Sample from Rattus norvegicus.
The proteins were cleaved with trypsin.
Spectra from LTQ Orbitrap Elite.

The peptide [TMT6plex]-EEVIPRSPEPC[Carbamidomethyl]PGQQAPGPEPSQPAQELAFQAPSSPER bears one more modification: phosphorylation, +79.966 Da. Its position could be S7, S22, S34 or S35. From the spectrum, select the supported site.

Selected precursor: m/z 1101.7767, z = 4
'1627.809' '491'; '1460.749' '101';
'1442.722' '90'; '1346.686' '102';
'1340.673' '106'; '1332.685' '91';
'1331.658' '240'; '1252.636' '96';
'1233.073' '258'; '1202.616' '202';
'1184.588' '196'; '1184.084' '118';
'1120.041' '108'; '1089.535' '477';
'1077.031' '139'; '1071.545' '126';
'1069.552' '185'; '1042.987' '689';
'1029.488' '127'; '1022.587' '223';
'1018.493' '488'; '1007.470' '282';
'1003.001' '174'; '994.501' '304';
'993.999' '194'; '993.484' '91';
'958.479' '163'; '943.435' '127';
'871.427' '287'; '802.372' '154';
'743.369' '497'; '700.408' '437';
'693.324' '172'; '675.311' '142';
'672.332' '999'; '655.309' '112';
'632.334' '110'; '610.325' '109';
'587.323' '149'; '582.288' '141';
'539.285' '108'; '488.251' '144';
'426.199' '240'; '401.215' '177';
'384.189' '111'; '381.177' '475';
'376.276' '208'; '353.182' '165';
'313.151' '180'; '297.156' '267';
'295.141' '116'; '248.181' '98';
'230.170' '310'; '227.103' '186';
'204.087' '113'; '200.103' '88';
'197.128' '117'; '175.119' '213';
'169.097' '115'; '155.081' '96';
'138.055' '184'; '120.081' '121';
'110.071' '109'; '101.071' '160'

The modified residue is S7: [TMT6plex]-EEVIPRS[Phospho]PEPC[Carbamidomethyl]PGQQAPGPEPSQPAQELAFQAPSSPER. Fits S7, not S22: b15^2+ at 1007.470, b16^2+ at 1042.987 and b20^2+ at 1233.073. Placement on S7 fits y6 at 672.332, y7 at 743.369 and b16^2+ at 1042.987; placement on S34 does not. The assignment to S7 agrees with y6 at 672.332, y7 at 743.369 and b16^2+ at 1042.987, while the assignment to S35 does not.

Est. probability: 99%
Matched peaks: 101.07 immonium Q | 120.08 immonium F | 155.08 internal PG | 169.10 internal AP | 175.12 y1 | 200.10 internal QA | 227.10 internal PE | 230.17 whole tag | 295.14 internal PSQ-H2O | 297.16 internal QAP | 313.15 internal PSQ | 381.18 internal PGPE | 384.19 y3-NH3 | 401.22 y3 | 426.20 internal PAQE | 488.25 b2 | 539.29 internal PAQEL | 587.32 b3 | 655.31 y6-NH3 | 672.33 y6 | 700.41 b4 | 743.37 y7 | 802.37 b11^2+ | 871.43 y8 | 943.44 b14^2+ | 958.48 b15-H3PO4^2+ | 994.00 b16-H3PO4^2+ | 994.50 b16-H3PO4^2+ M+1 | 1007.47 b15^2+ | 1018.49 y9 | 1022.59 b7-H3PO4 | 1042.99 b16^2+ | 1089.54 y10 | 1184.08 b20-H3PO4^2+ | 1184.59 b20-H3PO4^2+ M+1 | 1202.62 y11 | 1233.07 b20^2+ | 1331.66 y12 | 1627.81 y15